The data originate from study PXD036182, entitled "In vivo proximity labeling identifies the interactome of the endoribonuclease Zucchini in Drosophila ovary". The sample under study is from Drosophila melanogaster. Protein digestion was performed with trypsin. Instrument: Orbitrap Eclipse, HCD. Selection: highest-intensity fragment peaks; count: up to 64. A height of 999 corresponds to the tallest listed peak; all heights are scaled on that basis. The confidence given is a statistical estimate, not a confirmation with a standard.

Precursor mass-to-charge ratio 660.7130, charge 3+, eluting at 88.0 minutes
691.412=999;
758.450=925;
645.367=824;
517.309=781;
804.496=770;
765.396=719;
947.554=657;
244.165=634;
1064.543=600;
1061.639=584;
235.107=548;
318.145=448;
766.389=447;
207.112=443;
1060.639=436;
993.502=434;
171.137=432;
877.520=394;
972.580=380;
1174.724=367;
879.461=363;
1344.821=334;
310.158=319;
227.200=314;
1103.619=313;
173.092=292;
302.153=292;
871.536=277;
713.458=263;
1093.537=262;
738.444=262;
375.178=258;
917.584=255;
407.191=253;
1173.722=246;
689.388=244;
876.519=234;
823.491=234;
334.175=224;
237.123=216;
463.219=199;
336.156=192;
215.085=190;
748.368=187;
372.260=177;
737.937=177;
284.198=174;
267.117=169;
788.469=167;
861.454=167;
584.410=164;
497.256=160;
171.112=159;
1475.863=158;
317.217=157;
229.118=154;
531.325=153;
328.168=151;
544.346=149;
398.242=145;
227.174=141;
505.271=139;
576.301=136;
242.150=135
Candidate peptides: {"ATYAVMGLLIAYQ(deam)VLKPK": 0.99}
Formula: C94H154N20O24S | Bonds covered: 12 of 17 | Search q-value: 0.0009 | Protein's organism: Drosophila melanogaster
Explained peaks:
* 173.092 = b2
* 244.165 = y2
* 284.198 = y5-NH3^2
* 302.153 = int. AVM
* 318.145 = b3-H2O
* 334.175 = int. YAV
* 336.156 = b3
* 372.260 = y3
* 407.191 = b4
* 463.219 = int. AYQ(deam)V
* 584.410 = y5
* 713.458 = y6
* 737.937 = y13^2
* 738.444 = y13^2 13C
* 876.519 = y7
* 947.554 = y8
* 1060.639 = y9
* 1173.722 = y10